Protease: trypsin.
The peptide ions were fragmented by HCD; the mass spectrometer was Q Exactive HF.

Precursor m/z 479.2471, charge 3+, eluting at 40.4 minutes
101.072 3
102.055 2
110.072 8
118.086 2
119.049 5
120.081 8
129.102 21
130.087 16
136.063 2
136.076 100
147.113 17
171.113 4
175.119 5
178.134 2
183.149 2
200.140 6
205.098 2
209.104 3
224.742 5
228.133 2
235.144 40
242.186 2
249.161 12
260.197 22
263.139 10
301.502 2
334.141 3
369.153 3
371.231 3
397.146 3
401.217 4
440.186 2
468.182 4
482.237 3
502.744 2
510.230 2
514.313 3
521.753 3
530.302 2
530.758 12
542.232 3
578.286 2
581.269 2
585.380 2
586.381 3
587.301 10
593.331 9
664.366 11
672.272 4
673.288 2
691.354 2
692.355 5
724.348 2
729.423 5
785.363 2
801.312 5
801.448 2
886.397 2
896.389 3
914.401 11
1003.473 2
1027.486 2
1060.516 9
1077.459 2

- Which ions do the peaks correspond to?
  y(1) at 147.113, y(2) at 260.197, y(5) at 593.331, y(6) at 664.366, y(7) 2+ at 401.217, y(10) at 1060.516, y(10) 2+ at 530.758, y(11) 2+ at 587.301, b(2) at 263.139, y(1)-H2O at 129.102, y(1)-NH3 at 130.087, y(2)-H2O at 242.186, y(3)-H2O at 371.231, y(10)-H2O 2+ at 521.753, y(11)-H2O 2+ at 578.286, a(2) at 235.144, int. LG at 171.113, int. GF at 205.098, int. HA at 209.104, int. GFE at 334.141, int. GSDH at 397.146, imm E at 102.055, imm H at 110.072, imm F at 120.081, imm Y at 136.076

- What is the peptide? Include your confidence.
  {"VYLGSDHAGFELK": "secure, 99%"}

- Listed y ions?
  y1, y2, y5, y6, y7, y10 and y11.

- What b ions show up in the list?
  b2.